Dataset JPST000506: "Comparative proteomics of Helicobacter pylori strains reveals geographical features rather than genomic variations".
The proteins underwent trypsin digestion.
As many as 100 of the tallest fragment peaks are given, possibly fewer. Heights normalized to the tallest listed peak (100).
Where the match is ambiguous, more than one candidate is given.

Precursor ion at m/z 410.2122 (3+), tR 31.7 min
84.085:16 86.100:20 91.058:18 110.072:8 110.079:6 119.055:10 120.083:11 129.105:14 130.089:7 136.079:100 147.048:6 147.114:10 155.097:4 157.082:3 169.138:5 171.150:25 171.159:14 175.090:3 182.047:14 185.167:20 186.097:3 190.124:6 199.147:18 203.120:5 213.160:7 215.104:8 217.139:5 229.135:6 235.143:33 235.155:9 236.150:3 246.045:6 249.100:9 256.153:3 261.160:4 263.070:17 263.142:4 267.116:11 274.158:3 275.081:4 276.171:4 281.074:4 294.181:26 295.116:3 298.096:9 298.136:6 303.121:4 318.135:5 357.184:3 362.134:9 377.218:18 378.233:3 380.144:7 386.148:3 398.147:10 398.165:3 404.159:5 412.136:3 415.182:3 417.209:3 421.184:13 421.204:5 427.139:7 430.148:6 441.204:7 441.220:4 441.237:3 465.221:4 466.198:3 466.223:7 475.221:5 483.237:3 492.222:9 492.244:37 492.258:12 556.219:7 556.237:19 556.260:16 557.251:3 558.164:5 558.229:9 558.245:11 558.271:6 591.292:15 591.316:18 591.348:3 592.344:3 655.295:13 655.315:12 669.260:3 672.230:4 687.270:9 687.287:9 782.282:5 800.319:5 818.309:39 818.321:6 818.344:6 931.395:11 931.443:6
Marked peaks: imm. H (110.072), y1 (147.114), a2 (171.150), b2 (199.147), y2 (261.160), y3-NH3 (404.159), y3 (421.184), y4 (558.245), y5 (687.287), y6-H2O (800.319), y6 (818.321), y7 (931.395)
ID: VVVIMEHC(+57.02)NK
Confidence: 65%
Also possible: VIVVMEHC(+57.02)NK 25%
The evidence is split between these peptides.